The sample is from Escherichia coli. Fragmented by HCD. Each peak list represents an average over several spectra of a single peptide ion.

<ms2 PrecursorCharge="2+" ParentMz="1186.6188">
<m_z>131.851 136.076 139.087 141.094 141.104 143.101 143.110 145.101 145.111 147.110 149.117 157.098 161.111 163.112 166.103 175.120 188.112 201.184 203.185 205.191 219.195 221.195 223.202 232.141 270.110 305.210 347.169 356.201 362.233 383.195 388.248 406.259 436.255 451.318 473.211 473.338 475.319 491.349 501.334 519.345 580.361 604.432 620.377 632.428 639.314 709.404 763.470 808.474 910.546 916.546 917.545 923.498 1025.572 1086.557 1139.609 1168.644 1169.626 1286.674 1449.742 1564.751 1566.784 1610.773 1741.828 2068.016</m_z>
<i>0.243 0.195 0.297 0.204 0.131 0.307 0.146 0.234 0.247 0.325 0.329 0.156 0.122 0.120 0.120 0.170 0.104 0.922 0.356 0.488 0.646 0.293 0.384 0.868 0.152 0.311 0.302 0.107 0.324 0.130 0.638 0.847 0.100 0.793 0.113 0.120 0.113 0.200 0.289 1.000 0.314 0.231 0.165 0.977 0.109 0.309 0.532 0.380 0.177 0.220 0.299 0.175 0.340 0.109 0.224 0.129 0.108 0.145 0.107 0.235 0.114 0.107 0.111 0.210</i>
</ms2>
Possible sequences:
#1 [iTRAQ8plex]-TLLMFDNFYDVEEK[iTRAQ8plex]: 0.99
PTMs: an iTRAQ 8-plex tag on the N-terminus and an iTRAQ 8-plex tag on K14; Calculated mass: 2371.2231 Da; Share of listed intensity explained: 42%; Bond coverage: 13 of 13; Taxon: Escherichia coli; Order not shown by the fragments: none
Interpreted peaks:
* 136.08 = immonium Y
* 305.21 = tag ion
* 406.26 = b1+
* 451.32 = y1+
* 491.35 = a2+
* 501.33 = b2-H2O+
* 519.35 = b2+
* 580.36 = y2+
* 604.43 = a3+
* 632.43 = b3+
* 709.40 = y3+
* 763.47 = b4+
* 808.47 = y4+
* 910.55 = b5+
* 923.50 = y5+
* 1025.57 = b6+
* 1086.56 = y6+
* 1139.61 = b7+
* 1286.67 = b8+
* 1449.74 = b9+
* 1564.75 = b10+